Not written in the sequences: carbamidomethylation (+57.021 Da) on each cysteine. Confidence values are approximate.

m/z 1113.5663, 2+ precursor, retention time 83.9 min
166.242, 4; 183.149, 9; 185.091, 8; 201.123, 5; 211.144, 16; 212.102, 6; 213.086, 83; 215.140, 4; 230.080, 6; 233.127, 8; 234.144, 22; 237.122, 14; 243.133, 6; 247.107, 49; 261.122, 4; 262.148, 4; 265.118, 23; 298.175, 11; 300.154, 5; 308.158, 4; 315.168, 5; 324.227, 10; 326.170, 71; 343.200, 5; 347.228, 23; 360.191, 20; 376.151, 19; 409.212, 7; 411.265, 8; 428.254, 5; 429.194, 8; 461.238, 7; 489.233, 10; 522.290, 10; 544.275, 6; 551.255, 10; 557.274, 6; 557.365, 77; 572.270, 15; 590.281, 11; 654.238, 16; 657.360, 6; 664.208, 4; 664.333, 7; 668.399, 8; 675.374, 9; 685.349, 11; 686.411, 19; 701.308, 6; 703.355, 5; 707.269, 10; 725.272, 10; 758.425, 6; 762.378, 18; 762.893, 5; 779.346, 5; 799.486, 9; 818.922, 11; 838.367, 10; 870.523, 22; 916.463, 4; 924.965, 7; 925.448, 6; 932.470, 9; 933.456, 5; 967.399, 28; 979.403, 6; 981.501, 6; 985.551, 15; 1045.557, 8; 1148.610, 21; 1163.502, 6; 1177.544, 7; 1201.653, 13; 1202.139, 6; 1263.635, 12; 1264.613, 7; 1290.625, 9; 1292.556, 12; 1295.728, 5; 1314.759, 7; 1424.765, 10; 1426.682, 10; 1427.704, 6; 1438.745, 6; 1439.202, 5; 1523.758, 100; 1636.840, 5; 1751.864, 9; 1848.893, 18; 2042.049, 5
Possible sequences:
1. YTLPDLPYDYDALEPIISK: very strong
Theoretical neutral mass: 2225.1144 Da
Mass error: +1.7 ppm
Explained intensity: 72%
Annotated peaks:
234.144: y2
347.228: y3
557.365: y5
686.411: y6
799.486: y7
870.523: y8
985.551: y9
1148.610: y10
1263.635: y11
1426.682: y12
1523.758: y13
762.378: y13 2+
1636.840: y14
818.922: y14 2+
1751.864: y15
1848.893: y16
924.965: y16 2+
981.501: y17 2+
265.118: b2
590.281: b5
703.355: b6
668.399: y6-H2O
916.463: y16-NH3 2+
247.107: b2-H2O
360.191: b3-H2O
572.270: b5-H2O
685.349: b6-H2O
237.122: a2
183.149: int(LP-CO)
185.091: int(PD-CO)
201.123: int(IS)
211.144: int(LP)
213.086: int(PD)
215.140: int(TL)
233.127: int(PY-CO)
243.133: int(LE)
261.122: int(PY)
300.154: int(DAL)
324.227: int(PII)
326.170: int(LPD)
376.151: int(PYD)
429.194: int(DALE)
489.233: int(DLPY)
654.238: int(PYDYD)
701.308: int(PDLPYD)
725.272: int(PYDYDA)

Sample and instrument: In terms of species, the sample is from Aspergillus brasiliensis CBS 101740. Recorded for this sample: strain: CBS 101740; material: conidia; treatment: untreated control; dose: 0 J/cm2. The enzyme used for digestion was trypsin. What were the spectra measured on? Q Exactive HF.